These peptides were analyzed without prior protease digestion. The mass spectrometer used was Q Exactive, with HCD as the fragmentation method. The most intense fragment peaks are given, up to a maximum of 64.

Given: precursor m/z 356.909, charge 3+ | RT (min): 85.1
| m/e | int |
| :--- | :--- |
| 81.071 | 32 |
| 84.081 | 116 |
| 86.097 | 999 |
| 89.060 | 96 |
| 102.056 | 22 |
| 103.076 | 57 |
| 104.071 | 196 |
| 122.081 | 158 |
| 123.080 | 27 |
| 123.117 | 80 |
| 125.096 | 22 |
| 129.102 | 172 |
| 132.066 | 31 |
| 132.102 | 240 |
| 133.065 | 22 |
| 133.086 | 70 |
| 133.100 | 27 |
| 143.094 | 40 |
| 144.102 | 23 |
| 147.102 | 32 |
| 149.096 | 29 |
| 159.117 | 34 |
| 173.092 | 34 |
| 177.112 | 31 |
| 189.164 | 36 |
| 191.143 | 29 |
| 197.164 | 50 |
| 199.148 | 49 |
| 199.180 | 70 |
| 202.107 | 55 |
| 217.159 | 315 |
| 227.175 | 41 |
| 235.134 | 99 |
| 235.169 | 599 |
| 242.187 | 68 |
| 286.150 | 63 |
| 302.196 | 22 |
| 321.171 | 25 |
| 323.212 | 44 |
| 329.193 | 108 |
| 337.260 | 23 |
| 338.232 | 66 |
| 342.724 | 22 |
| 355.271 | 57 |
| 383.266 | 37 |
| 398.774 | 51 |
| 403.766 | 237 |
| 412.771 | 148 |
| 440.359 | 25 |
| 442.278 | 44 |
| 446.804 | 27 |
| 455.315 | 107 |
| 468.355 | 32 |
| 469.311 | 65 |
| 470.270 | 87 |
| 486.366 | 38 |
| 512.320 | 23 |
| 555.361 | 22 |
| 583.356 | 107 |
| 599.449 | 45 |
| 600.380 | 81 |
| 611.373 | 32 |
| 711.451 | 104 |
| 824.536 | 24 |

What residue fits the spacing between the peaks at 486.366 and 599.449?
They sit 113.083 apart, and that matches leucine or isoleucine (L/I) (residue mass 113.084).

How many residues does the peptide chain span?
Length: 9 residues.

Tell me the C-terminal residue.
Leucine or isoleucine [L/I].

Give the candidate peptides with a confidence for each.
REAILKLIL
How sure: good, 95%
Also possible: nothing close

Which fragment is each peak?
84.081 is imm(K-NH3); 86.097 is imm(L/I); 102.056 is imm(E); 132.102 is y(1); 227.175 is y(2)-H2O; 242.187 is int(LK); 286.150 is b(2); 329.193 is a(3); 355.271 is int(ILK); 403.766 is b(7)-H2O++; 412.771 is b(7)++; 442.278 is a(4); 468.355 is y(4)-H2O; 469.311 is b(8)++; 470.270 is b(4); 486.366 is y(4); 555.361 is a(5); 583.356 is b(5); 599.449 is y(5); 711.451 is b(6); 824.536 is b(7)

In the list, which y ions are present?
y1, y4 and y5.